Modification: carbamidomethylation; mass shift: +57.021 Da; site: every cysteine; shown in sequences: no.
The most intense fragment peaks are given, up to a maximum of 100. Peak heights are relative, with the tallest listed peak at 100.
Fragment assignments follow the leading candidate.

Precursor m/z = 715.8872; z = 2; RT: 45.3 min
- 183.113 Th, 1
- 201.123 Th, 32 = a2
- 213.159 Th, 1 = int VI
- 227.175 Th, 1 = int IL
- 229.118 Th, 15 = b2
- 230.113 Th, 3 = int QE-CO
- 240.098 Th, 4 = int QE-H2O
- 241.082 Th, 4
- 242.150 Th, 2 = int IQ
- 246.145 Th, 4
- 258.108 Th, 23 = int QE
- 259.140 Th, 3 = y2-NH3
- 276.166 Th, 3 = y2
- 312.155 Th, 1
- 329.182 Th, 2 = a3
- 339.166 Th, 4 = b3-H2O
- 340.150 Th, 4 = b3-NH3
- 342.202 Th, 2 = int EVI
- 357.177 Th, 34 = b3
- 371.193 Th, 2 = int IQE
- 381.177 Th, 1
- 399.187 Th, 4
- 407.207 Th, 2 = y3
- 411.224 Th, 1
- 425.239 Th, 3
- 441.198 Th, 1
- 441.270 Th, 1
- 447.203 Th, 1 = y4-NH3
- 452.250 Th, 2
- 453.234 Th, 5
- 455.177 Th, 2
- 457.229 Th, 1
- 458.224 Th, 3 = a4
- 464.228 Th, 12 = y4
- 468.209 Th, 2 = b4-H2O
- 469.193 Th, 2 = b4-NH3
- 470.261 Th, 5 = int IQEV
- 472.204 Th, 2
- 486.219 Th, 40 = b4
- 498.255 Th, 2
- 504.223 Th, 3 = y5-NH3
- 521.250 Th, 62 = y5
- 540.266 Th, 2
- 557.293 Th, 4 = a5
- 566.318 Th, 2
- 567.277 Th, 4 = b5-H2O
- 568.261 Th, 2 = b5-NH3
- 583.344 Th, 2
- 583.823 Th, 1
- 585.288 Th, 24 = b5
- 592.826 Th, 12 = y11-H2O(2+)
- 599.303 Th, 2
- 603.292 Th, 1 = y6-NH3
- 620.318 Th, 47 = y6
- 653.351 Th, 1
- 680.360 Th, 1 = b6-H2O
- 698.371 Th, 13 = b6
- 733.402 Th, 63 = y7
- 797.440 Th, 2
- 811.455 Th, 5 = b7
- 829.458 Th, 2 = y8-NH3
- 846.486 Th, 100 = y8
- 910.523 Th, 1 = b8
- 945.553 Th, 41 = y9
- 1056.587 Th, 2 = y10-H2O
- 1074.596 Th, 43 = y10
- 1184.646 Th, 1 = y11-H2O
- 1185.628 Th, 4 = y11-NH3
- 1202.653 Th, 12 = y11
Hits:
* DIQEVILVGGMTR, near certain
Mods: none | Calculated monoisotopic mass: 1429.7599 Da | Mass error: -0.0 ppm | Bonds covered: 10 of 12 | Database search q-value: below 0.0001 | Species: Chaetomium thermophilum | Observed mass: 1429.760 Da

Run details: Origin (species): Thermochaetoides thermophila. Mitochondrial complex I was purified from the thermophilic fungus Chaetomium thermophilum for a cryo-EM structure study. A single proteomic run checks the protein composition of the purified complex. Experimental condition: material: purified mitochondrial complex I. The proteins underwent trypsin digestion. Fragment spectra were generated by HCD and measured on Orbitrap Fusion Lumos.